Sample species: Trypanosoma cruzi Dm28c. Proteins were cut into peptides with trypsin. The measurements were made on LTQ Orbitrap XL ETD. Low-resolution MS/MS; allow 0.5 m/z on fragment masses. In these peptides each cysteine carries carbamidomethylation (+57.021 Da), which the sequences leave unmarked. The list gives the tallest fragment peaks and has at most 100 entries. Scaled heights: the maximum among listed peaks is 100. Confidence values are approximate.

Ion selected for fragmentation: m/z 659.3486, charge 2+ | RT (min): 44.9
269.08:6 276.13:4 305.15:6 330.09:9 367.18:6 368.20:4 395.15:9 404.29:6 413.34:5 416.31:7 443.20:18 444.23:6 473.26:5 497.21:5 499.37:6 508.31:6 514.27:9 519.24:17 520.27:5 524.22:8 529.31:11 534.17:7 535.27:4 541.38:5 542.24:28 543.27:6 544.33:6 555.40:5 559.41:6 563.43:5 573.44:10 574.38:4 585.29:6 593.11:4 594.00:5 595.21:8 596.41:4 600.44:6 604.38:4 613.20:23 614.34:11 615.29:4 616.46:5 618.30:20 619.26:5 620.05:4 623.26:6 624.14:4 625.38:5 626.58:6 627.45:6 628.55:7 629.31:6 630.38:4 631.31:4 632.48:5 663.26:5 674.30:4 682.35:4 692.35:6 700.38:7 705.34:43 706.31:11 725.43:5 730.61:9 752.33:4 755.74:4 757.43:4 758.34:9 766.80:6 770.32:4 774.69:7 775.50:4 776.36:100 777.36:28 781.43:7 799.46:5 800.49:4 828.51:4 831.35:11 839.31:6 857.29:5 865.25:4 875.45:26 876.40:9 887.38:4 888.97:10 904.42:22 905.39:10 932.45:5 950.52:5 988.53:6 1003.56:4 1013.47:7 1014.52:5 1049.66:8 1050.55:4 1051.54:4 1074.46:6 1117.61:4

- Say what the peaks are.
  y8 at 776.36 | y7 at 705.34 | b5 at 542.24 | y8+i at 777.36 | y9 at 875.45 | b6 at 613.20 | y6 at 618.30 | b4 at 443.20 | y5 at 519.24 | y7+i at 706.31 | b6+i at 614.34 | y8-H2O at 758.34 | a5 at 514.27 | y9+i at 876.40 | b3 at 330.09 | b5-H2O at 524.22 | b7 at 700.38 | b8-H2O at 781.43 | b10 at 1013.47 | b4+i at 444.23 | y3 at 305.15 | y4 at 404.29 | b5+i at 543.27 | y10 at 988.53 | y6+i at 619.26 | y5+i at 520.27 | b8 at 799.46 | b10+i at 1014.52 | y11 at 1117.61 | b7-H2O at 682.35

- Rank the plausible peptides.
  AEELVASVDVGTK 0.99